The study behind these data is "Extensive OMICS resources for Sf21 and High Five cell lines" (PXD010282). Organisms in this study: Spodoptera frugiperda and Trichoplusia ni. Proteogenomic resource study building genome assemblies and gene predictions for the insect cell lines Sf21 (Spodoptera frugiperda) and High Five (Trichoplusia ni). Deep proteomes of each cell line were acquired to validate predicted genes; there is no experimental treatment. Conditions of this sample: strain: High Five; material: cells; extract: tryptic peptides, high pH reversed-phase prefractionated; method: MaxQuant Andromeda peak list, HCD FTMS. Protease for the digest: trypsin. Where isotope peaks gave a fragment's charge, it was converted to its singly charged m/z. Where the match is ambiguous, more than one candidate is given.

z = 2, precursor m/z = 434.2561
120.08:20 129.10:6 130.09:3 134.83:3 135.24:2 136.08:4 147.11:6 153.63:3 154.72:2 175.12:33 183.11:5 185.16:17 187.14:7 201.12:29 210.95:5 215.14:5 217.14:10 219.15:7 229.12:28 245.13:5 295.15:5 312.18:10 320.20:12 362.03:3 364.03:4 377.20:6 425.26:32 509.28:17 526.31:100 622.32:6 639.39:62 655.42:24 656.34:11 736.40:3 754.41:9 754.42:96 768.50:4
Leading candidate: LDITLHR (prob. 80%) / IDITLHR (prob. 15%)
These differ only by I and L, which have the same mass.
Peak annotations for the first candidate: 175.12 = y1+; 312.18 = y2+; 425.26 = y3+; 526.31 = y4+; 639.39 = y5+; 320.20 = y5++; 754.42 = y6+; 229.12 = b2+; 295.15 = y2-NH3+; 509.28 = y4-NH3+; 201.12 = a2+; 187.14 = int IT-CO; 215.14 = int IT